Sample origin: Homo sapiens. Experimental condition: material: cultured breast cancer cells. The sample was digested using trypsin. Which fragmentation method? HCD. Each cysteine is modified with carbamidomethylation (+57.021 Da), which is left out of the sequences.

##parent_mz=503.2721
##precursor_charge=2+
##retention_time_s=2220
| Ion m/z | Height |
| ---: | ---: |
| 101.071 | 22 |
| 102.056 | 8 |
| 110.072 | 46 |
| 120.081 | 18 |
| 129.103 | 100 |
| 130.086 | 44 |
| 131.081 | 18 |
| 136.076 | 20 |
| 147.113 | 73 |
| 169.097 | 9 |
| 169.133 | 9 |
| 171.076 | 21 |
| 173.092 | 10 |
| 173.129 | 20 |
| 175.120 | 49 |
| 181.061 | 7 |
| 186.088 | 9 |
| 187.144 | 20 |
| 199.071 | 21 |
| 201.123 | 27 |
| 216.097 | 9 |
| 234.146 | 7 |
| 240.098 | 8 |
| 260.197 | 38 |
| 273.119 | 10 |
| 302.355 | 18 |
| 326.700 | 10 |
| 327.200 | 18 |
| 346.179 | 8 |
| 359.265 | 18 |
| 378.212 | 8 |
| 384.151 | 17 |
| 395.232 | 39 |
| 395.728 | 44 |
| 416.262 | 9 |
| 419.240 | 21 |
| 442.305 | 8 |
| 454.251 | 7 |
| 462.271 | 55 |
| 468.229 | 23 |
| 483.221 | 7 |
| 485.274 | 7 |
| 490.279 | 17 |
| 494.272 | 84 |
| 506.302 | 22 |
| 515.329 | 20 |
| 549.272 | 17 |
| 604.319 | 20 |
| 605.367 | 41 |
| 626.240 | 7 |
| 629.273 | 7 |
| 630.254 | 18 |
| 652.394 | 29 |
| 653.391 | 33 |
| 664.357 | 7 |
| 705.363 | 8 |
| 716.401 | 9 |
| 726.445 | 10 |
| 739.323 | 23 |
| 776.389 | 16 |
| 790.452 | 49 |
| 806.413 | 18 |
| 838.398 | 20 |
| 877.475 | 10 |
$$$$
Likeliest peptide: QSGQVM[Oxidation]VLK
Certainty: 99%
Monoisotopic mass: 1004.5325 Da | Matched intensity: 47% | Backbone bonds with an ion: 8 of 8 | Source protein: Dual specificity testis-specific protein kinase 1 (TESK1, Q15569) | Position in protein: 78-86 | Neutral mass: 1004.530 Da | Order not shown by the fragments: none
Matched peaks: [(101.071, "a1"), (129.103, "y1-H2O"), (130.086, "y1-NH3"), (147.113, "y1"), (199.071, "b2-NH3"), (216.097, "b2"), (260.197, "y2"), (273.119, "b3"), (346.179, "int. VM[Oxidation]V"), (359.265, "y3"), (384.151, "b4-NH3"), (395.728, "y7++"), (442.305, "y4-CH4SO"), (483.221, "b5-NH3"), (494.272, "prec-H2O++"), (506.302, "y4"), (605.367, "y5"), (629.273, "b6-H2O"), (630.254, "b6-NH3"), (716.401, "y6-NH3"), (726.445, "y7-CH4SO"), (790.452, "y7"), (877.475, "y8")]